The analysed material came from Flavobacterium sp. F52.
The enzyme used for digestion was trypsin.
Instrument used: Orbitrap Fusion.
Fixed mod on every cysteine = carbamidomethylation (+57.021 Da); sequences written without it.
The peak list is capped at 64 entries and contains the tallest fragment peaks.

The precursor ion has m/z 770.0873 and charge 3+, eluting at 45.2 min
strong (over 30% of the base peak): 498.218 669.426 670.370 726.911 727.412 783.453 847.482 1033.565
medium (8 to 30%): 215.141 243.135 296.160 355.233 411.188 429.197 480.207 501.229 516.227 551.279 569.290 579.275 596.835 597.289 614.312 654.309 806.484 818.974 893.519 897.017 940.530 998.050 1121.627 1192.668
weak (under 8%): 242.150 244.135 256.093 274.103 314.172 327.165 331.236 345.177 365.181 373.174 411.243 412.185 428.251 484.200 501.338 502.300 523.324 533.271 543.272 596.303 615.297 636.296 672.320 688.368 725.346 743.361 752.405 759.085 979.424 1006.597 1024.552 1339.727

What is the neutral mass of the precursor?
From (m/z − 1.00728) × 3 we get 2307.240 Da.

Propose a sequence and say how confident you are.
#1 Q[Deamidated]IADSVGAILFADISHPAGLIAK: 99%

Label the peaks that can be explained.
- 331.236: y3
- 501.338: y5
- 669.426: y7
- 806.484: y8
- 893.519: y9
- 1006.597: y10
- 1121.627: y11
- 1192.668: y12
- 596.835: y12^2
- 1339.727: y13
- 670.370: y13^2
- 726.911: y14^2
- 783.453: y15^2
- 818.974: y16^2
- 847.482: y17^2
- 897.017: y18^2
- 940.530: y19^2
- 998.050: y20^2
- 1033.565: y21^2
- 243.135: b2
- 314.172: b3
- 429.197: b4
- 516.227: b5
- 615.297: b6
- 672.320: b7
- 743.361: b8
- 1024.552: y21-18^2
- 296.160: b3-18
- 411.188: b4-18
- 498.218: b5-18
- 597.289: b6-18
- 654.309: b7-18
- 725.346: b8-18
- 215.141: a2
- 242.150: GAI internal
- 256.093: ADS-18 internal
- 274.103: ADS internal
- 355.233: GAIL internal
- 373.174: ADSV internal
- 523.324: PAGLIA internal
- 727.412: y14^2 isotope